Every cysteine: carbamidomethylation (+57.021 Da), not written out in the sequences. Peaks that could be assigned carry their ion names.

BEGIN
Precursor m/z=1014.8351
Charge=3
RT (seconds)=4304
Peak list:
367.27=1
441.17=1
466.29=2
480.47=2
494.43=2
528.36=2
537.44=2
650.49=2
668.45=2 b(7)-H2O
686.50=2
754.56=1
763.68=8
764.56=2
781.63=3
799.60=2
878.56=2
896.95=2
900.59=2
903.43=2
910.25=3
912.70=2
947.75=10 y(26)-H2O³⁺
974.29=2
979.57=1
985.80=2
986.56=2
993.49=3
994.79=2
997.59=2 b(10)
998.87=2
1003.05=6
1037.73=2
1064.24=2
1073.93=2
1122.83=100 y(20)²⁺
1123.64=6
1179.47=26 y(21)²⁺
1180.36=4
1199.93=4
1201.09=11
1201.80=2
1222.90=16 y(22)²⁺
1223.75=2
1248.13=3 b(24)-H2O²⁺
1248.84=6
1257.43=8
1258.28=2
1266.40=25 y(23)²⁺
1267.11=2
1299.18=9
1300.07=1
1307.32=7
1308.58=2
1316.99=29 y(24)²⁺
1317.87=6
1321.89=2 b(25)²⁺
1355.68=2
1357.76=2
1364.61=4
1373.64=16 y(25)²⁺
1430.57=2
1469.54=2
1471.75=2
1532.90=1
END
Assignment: AIILTSSIPTVFSAGLDMSEMHNPEPER
Estimated confidence: high
PTMs: none | Chemical formula: C132H212N34O44S2 | Share of listed intensity explained: 60% | Backbone bonds with an ion: 8 of 27 | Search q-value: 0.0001 | Source protein: Enoyl-CoA delta isomerase 1, mitochondrial (Tb04.3M17.150, Q584L4)

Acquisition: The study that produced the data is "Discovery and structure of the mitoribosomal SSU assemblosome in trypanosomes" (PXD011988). Origin (species): Trypanosoma brucei brucei TREU927. Conditions of this sample: strain: TREU927; material: affinity-purified mitoribosomal small subunit assembly intermediate. Protease used: trypsin. Tandem mass spectra were obtained on LTQ Orbitrap Elite. The fragment scans are low resolution (about ±0.5 m/z).